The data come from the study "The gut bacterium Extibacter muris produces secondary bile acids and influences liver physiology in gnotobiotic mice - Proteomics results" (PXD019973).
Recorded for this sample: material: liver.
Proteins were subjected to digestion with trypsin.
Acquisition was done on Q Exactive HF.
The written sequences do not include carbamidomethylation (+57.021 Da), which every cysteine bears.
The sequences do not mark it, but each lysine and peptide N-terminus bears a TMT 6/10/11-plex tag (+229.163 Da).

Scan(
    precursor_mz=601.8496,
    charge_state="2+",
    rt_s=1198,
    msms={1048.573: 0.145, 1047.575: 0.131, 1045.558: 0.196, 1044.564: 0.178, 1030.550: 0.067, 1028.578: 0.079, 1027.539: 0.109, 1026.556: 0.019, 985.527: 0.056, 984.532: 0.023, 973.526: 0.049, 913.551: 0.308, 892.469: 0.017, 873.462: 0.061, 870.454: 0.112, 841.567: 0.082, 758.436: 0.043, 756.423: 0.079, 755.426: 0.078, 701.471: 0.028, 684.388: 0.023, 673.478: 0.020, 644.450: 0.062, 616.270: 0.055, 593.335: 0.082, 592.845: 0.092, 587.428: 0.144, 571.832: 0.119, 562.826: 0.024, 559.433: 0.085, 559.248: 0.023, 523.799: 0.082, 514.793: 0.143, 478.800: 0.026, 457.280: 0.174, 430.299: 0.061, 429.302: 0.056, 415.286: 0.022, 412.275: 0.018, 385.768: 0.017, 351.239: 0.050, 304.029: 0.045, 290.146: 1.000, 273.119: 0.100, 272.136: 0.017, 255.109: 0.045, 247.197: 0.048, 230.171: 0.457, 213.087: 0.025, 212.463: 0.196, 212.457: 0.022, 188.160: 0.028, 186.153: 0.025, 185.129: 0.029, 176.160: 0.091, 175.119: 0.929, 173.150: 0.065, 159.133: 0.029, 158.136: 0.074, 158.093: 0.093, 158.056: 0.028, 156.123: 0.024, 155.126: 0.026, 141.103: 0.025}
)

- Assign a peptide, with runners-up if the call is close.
  KGGPDDR (98%)

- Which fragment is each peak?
  - 158.093: y_1-NH3
- 175.119: y_1
- 213.087: internal-PD
- 230.171: cleaved tag
- 272.136: y_2-H2O
- 273.119: y_2-NH3
- 290.146: y_2
- 457.280: b_5++
- 514.793: b_6++
- 559.248: y_5
- 559.433: a_1
- 587.428: b_1
- 592.845: precursor-H2O++
- 593.335: precursor-NH3++
- 616.270: y_6
- 644.450: b_2
- 673.478: a_3
- 701.471: b_3
- 913.551: b_5
- 1028.578: b_6